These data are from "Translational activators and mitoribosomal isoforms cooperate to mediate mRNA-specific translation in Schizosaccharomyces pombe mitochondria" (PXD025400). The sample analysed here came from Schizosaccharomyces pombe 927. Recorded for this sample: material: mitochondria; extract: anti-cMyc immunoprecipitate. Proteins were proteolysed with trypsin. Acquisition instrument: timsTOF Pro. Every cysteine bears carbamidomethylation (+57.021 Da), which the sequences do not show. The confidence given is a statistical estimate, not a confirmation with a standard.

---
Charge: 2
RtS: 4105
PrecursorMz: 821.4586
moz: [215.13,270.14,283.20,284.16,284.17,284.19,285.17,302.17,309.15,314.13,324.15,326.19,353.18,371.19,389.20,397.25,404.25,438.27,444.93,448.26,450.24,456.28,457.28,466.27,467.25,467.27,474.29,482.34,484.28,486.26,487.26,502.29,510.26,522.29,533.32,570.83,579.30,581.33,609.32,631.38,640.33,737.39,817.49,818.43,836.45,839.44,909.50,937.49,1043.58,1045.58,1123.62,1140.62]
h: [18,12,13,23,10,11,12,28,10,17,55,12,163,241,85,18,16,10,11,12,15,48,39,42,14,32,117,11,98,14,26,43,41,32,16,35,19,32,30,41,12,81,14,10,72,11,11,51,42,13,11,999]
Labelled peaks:
* 284.16 = b3-H2O
* 302.17 = b3
* 314.13 = int. PES
* 324.15 = int. PPE
* 371.19 = b4-H2O
* 389.20 = b4
* 404.25 = y4
* 474.29 = a5
* 484.28 = b5-H2O
* 502.29 = b5
* 510.26 = int. PPESV
* 522.29 = y10^2
* 581.33 = b6-H2O
* 609.32 = int. PPESVV
* 631.38 = y6
* 640.33 = int. PESVVQ
* 817.49 = y8
* 1043.58 = y10
* 1123.62 = y11-NH3
* 1140.62 = y11
Peptide call: TLSSIPPESVVQVTGK [0.90]
Modified residues: none | Elemental formula: C72H124N18O25 | Theoretical neutral mass: 1640.8985 Da | Explained intensity: 69% | Bond coverage: 7 of 15 | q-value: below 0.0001 | Organism: Schizosaccharomyces pombe